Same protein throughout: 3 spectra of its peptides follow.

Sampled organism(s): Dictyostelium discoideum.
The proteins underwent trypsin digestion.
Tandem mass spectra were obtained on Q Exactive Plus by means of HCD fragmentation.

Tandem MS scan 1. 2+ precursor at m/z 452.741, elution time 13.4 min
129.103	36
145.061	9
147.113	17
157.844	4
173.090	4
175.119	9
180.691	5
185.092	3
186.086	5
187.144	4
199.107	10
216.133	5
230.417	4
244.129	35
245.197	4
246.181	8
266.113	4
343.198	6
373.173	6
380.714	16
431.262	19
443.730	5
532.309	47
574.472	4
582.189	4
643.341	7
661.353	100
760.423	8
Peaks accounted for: 129.10 is y1-18, 145.06 is b2, 147.11 is y1, 173.09 is int. TA, 186.09 is int. AN, 216.13 is y4^2, 244.13 is b3, 246.18 is y2, 343.20 is y3-17, 373.17 is b4, 380.71 is y7^2, 431.26 is y4, 443.73 is precursor-18^2, 532.31 is y5, 643.34 is y6-18, 661.35 is y6, 760.42 is y7
Plausible peptides:
1) SGVETANVK	99%

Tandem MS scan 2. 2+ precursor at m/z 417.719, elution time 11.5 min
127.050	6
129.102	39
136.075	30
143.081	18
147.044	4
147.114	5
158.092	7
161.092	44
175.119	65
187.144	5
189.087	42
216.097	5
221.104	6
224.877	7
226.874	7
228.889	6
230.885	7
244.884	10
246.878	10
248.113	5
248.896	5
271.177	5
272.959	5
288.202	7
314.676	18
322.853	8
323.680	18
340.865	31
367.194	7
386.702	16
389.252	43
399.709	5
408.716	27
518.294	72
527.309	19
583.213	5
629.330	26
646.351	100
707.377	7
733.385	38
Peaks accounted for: 158.09 is y1-17, 161.09 is a2, 175.12 is y1, 189.09 is b2, 216.10 is int. SQ, 271.18 is y2-17, 288.20 is y2, 314.68 is y5-18^2, 323.68 is y5^2, 367.19 is y6^2, 389.25 is y3, 408.72 is precursor-18^2, 518.29 is y4, 629.33 is y5-17, 646.35 is y5, 733.39 is y6
Plausible peptides:
1) TSQETIR	99%

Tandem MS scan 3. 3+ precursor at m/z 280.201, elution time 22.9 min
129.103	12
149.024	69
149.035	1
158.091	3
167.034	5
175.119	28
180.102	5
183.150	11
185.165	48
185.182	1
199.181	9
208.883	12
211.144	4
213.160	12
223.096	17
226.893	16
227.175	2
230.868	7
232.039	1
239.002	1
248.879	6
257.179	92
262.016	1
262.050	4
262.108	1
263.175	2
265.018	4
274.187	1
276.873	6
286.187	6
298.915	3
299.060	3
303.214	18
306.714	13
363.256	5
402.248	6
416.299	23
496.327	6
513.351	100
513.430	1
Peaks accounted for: 158.09 is y1-17, 175.12 is y1, 183.15 is int. PI-28, 185.17 is int. LV-28, 199.18 is a2, 211.14 is int. PI, 213.16 is int. LV, 227.18 is b2, 257.18 is y4^2, 286.19 is y2-17, 303.21 is y2, 306.71 is y5^2, 363.26 is y6^2, 416.30 is y3, 496.33 is y4-17, 513.35 is y4
Plausible peptides:
1) ILVPIKR	99%

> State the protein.
Electron transfer flavoprotein subunit beta (etfb, Q54YZ4).

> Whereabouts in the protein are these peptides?
ILVPIKR (5-11), SGVETANVK (26-34), TSQETIR (69-75).

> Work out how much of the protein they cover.
23 of 250 residues, which is 9%.